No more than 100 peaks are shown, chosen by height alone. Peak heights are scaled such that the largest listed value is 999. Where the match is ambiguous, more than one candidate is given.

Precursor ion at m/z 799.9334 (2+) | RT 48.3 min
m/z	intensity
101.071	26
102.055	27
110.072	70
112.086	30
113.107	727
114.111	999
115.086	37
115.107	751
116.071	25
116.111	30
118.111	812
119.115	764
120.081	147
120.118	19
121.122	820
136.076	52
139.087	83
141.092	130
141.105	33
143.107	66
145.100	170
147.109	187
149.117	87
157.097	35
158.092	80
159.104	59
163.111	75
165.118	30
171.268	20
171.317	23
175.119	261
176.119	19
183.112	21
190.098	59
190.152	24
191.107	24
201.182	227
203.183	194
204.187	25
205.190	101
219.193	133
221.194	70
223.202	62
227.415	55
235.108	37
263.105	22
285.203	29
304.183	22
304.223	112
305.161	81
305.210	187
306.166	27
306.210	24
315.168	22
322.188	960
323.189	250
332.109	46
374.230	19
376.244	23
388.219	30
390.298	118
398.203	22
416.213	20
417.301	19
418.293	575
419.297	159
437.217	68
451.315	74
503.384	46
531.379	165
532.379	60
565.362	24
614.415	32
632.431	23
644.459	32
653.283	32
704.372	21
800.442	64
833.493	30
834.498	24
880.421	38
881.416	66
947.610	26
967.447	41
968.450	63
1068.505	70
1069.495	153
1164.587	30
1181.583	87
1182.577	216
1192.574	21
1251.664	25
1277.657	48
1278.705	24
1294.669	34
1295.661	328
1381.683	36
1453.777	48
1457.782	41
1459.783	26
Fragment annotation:
y1	175.12
y2	322.19
y3	437.22
y5	653.28
y8	880.42
y9	967.45
y10	1068.51
y11	1181.58
b1	418.29
b2	531.38
b3	632.43
b6	833.49
y1-17	158.09
y2-17	305.16
b3-18	614.42
a1	390.30
a2	503.38
internal SGGL	315.17
internal SED	332.11
imm E	102.06
imm R-17	112.09
tag reporter	113.11
tag reporter	114.11
tag reporter	115.11
tag reporter	116.11
tag reporter	118.11
tag reporter	119.12
tag reporter	120.12
tag reporter	121.12
y2-17 M+1	306.17
y2 M+1	323.19
b1 M+1	419.30
b2 M+1	532.38
b6 M+1	834.50
Top candidate: (itraq8)-LLTSGGLSEDFR, probability 0.99
Modifications: an iTRAQ 8-plex tag on the N-terminus
Elemental formula: C63[13C]7H115N18[15N]O23
Calculated mass: 1597.8618 Da
Precursor mass error: -6.0 ppm
Source protein: Translation initiation factor eIF2B subunit beta (EIF2B2, A0A8C2NZF9)
Residues: 120-131
Taxon: Capra hircus
Order not shown by the fragments: S8-E9

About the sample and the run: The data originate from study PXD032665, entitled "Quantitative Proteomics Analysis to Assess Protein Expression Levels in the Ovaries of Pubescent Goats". Source species: Capra hircus. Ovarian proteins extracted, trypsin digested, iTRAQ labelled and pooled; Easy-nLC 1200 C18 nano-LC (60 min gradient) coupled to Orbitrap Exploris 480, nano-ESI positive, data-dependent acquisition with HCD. Sample details: strain: Anhui white goat; material: ovary; itraq mix: prepubertal and pubertal ovaries. The digestion used trypsin.